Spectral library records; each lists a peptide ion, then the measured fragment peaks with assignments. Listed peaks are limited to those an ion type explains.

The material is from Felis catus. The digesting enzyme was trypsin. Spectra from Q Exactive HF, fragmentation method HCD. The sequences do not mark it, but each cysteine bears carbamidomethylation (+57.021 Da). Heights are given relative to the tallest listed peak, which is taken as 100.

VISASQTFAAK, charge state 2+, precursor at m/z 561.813
84.045  3 (imm Q-NH3), 84.082  4 (imm K-NH3), 86.097  84 (imm L/I), 101.071  3 (imm Q), 120.081  13 (imm F), 129.102  8 (y(1)-H2O+), 130.087  3 (y(1)-NH3+), 131.081  5 (int. SA-CO), 147.113  6 (y(1)+), 159.077  5 (int. SA)
185.165  100 (a(2)+), 191.118  5 (int. FA-CO), 201.123  3 (y(2)-NH3+), 213.160  19 (b(2)+), 216.097  4 (int. SQ), 218.150  6 (y(2)+), 219.113  3 (int. FA), 282.180  3 (b(3)-H2O+), 289.187  8 (y(3)+), 299.135  4 (int. SQT-H2O)
300.193  2 (b(3)+), 317.147  3 (int. SQT), 320.162  3 (int. TFA), 436.256  9 (y(4)+), 537.304  7 (y(5)+), 752.395  8 (y(7)+), 823.437  4 (y(8)+), 892.454  3 (y(9)-H2O+), 910.463  31 (y(9)+)
ID confidence: 99%